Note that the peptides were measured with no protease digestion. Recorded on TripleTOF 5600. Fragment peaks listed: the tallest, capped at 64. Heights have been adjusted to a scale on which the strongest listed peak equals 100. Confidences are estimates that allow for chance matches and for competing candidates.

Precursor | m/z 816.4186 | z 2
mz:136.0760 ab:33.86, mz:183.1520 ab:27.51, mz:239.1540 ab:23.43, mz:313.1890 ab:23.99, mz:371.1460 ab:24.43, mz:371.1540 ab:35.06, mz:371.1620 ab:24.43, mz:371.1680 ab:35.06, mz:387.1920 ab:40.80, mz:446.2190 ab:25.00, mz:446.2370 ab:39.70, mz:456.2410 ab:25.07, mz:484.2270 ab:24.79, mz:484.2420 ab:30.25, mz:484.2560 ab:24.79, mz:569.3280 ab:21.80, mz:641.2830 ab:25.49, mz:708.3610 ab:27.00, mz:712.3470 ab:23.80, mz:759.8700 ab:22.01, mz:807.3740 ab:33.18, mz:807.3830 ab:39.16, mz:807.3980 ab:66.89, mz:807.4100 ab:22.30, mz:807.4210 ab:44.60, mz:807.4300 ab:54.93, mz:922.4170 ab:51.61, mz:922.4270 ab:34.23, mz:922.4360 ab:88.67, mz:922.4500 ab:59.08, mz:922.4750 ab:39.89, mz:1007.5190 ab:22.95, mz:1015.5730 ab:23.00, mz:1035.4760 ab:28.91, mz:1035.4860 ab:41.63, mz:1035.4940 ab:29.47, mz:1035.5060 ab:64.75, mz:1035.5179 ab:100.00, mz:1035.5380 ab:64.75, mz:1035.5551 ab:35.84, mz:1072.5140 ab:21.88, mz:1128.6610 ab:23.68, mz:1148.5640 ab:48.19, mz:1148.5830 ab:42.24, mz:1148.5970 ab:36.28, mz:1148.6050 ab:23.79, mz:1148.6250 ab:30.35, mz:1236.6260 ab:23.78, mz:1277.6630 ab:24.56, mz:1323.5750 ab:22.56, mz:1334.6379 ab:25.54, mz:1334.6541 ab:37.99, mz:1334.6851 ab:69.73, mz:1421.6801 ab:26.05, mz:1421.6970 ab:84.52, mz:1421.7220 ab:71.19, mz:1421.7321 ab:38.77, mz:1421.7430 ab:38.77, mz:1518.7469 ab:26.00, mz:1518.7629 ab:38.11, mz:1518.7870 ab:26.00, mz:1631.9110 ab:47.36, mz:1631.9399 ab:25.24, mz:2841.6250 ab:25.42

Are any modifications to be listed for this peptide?
Nope.

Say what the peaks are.
1421.6970 y13
807.3980 y7
1035.5060 y9
807.4210 b8-H2O
387.1920 int SGEI
446.2370 y4
1334.6541 y12
1148.5970 y10
371.1540 int PSGE
922.4270 y8
484.2420 b5
183.1520 a2
1518.7469 y14
456.2410 a5
807.4100 p-H2O^2
759.8700 y14^2

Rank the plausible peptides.
LPSGEILDVFDAAER (0.99)